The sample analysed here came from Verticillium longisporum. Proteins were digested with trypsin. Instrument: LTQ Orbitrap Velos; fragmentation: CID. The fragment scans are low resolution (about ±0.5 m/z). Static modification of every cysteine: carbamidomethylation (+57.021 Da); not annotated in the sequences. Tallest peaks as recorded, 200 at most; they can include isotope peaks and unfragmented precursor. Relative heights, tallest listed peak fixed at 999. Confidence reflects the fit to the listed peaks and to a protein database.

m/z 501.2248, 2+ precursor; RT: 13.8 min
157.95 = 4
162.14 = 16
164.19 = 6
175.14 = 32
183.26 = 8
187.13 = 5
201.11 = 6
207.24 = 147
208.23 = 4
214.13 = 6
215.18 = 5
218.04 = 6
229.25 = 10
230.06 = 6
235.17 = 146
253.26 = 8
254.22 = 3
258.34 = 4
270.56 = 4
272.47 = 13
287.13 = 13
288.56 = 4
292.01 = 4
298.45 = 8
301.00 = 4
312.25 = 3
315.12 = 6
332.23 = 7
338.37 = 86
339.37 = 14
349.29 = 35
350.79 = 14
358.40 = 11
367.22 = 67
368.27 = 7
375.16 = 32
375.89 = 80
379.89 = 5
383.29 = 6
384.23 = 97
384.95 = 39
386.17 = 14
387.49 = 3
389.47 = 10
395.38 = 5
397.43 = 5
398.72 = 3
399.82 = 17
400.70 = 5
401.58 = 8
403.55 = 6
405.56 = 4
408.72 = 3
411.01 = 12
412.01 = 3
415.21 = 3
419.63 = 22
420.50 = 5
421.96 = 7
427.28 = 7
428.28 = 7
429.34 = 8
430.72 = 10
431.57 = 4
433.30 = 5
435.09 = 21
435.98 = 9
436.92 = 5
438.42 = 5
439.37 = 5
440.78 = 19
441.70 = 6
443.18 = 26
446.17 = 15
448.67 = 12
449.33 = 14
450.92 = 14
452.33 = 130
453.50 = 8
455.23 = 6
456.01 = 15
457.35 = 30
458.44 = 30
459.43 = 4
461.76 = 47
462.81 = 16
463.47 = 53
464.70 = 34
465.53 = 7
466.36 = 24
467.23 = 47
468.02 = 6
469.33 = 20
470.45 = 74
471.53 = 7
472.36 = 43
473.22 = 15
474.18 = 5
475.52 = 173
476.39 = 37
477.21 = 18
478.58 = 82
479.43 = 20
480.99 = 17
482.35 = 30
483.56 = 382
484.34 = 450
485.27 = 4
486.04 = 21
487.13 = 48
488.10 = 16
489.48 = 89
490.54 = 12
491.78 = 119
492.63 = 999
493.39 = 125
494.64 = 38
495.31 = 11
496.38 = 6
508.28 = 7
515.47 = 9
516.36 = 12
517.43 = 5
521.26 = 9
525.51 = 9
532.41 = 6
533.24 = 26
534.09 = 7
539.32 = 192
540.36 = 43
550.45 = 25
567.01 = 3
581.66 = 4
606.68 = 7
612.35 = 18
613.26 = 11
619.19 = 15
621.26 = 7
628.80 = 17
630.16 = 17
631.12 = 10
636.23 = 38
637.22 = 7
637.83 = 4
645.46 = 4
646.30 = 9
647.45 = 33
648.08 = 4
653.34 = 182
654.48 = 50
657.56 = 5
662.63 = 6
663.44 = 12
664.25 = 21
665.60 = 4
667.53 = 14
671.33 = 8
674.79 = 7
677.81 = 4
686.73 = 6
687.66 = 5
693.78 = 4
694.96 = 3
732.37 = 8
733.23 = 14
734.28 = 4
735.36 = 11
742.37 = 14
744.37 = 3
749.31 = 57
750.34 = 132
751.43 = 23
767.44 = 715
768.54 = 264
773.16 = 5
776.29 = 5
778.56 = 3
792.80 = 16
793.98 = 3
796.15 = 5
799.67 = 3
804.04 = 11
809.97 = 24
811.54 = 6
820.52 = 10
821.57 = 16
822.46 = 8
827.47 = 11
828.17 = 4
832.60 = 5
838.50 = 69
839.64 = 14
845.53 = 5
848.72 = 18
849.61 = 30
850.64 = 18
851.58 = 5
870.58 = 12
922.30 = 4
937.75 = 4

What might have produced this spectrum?
YANNSNYR
Estimated confidence: confident, 99%

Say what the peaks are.
m/z 492.63: prec-H2O 2+
m/z 767.44: y6
m/z 768.54: y6 iso1
m/z 539.32: y4
m/z 653.34: y5
m/z 207.24: a2
m/z 235.17: b2
m/z 750.34: y6-NH3
m/z 452.33: y3
m/z 384.23: y6 2+
m/z 338.37: y2
m/z 838.50: y7
m/z 654.48: y5 iso1
m/z 540.36: y4 iso1
m/z 349.29: b3
m/z 175.14: y1
m/z 533.24: b5-NH3
m/z 550.45: b5
m/z 751.43: y6-NH3 iso1
m/z 664.25: b6
m/z 839.64: y7 iso1
m/z 453.50: y3 iso1
m/z 534.09: b5-NH3 iso1

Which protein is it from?
Protein mago nashi like protein (HYQ45_012594, A0A8I2ZFF6), residues 42 to 49; number of other genes with the same peptide: 1.

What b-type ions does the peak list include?
b2, b3, b5 and b6.

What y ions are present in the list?
y1, y2, y3, y4, y5, y6 and y7.

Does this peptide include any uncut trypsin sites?
Missed cleavages: none.